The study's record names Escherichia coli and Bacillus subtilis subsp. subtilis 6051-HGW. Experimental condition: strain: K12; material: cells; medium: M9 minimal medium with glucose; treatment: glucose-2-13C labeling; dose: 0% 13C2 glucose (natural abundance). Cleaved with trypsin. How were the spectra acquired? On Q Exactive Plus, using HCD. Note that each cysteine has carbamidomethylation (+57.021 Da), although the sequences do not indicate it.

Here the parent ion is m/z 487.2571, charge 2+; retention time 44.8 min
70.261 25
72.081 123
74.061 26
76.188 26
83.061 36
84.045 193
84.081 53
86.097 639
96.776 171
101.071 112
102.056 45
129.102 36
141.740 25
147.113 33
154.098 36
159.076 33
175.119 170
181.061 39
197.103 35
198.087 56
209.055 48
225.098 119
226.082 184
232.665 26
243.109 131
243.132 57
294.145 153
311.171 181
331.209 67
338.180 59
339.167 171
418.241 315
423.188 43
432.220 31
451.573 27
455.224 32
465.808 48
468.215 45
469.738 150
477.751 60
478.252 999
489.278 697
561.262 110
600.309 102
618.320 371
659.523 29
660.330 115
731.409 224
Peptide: QNLEASGVR
Match probability: 99%
Competing matches: -
Elemental formula: C39H68N14O15
Error: +0.8 ppm
Share of listed intensity explained: 74%
Bonds covered: 6 of 8
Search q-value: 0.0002
Protein match: Outer membrane protein assembly factor BamA (bamA, P0A942)
Protein positions: 112-120
Organism: Escherichia coli
Precursor neutral mass: 972.500 Da
Order not shown by the fragments: Q1-N2, G7-V8
Peak annotations: 72.08 -> imm(V) | 84.05 -> imm(E-H2O) | 86.10 -> imm(L/I) | 101.07 -> a1 | 102.06 -> imm(E) | 159.08 -> int. AS | 175.12 -> y1 | 225.10 -> b2-H2O | 226.08 -> b2-NH3 | 243.11 -> b2 | 243.13 -> int. LE | 331.21 -> y3 | 338.18 -> b3-H2O | 339.17 -> b3-NH3 | 418.24 -> y4 | 478.25 -> parent-H2O^2 | 489.28 -> y5 | 600.31 -> y6-H2O | 618.32 -> y6 | 731.41 -> y7